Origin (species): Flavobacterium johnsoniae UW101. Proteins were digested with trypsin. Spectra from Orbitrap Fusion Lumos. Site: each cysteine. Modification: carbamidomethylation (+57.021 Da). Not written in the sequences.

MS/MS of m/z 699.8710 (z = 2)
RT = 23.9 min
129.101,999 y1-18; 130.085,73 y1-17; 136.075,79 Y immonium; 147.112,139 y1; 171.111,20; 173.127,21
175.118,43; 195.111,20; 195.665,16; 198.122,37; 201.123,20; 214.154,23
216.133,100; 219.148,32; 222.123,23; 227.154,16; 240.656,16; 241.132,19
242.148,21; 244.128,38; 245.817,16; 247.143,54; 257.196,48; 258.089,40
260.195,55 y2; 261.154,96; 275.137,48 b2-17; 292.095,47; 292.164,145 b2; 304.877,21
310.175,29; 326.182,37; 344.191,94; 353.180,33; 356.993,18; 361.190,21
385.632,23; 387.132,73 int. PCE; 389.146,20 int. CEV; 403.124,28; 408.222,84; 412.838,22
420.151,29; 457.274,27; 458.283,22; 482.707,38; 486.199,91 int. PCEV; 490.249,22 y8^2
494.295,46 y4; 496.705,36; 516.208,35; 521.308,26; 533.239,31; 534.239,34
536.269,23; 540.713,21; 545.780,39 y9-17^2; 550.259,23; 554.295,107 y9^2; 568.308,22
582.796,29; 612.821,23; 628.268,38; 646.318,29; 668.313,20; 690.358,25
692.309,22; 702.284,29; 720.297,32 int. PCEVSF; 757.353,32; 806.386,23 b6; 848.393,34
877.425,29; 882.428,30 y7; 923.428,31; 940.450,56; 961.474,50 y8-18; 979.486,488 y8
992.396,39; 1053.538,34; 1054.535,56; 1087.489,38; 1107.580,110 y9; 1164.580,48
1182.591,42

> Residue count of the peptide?
A total of 11 residues.

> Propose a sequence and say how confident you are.
YKKPCEVSFIK
Chance of being right: 99%